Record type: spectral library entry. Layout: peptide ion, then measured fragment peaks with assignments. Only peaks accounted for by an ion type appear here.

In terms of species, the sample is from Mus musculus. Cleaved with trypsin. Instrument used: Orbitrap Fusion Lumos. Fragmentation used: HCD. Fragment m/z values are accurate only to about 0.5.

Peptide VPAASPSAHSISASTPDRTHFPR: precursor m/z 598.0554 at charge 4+
169.13 38 a2
197.12 20 b2
240.08 15 a3
407.42 15 y6(2+)
426.35 15 b5
593.74 25 p-H2O(4+)
655.52 96 y18(3+)
684.70 89 y19(3+)
686.74 19 y12(2+)
708.39 100 y20(3+)
764.50 61 y22(3+)
786.73 49 y14(2+)
855.05 14 y15(2+)
982.54 27 y18(2+)
Confidence: 0.99

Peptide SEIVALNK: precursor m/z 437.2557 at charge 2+
129.13 58 y1-H2O
189.07 77 a2
199.11 51 b2-H2O
217.03 100 b2
261.13 33 y2
329.49 15 y6(2+)
330.24 19 b3
374.14 17 y3
445.20 56 y4
544.36 58 y5
657.42 66 y6
658.43 23 y6 isotope
768.45 6 y7-H2O
Confidence: 0.99

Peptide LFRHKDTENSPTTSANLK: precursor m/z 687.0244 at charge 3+
129.21 9 y1-H2O
147.17 11 y1
341.93 12 b5(2+)
357.09 16 y3-NH3
399.13 11 b6(2+) or b3-H2O
416.23 22 y8(2+)
514.55 21 b8(2+)
571.50 27 b9(2+)
614.96 64 b10(2+)
681.33 100 p-H2O(3+)
734.32 8 y7
831.39 42 y8
832.39 15 y8 isotope
843.50 9 b15(2+)
918.48 13 y9
919.43 6 y9 isotope
956.91 9 b17(2+)
1032.52 8 y10
1033.45 6 y10 isotope
1141.64 6 b9
Confidence: 0.99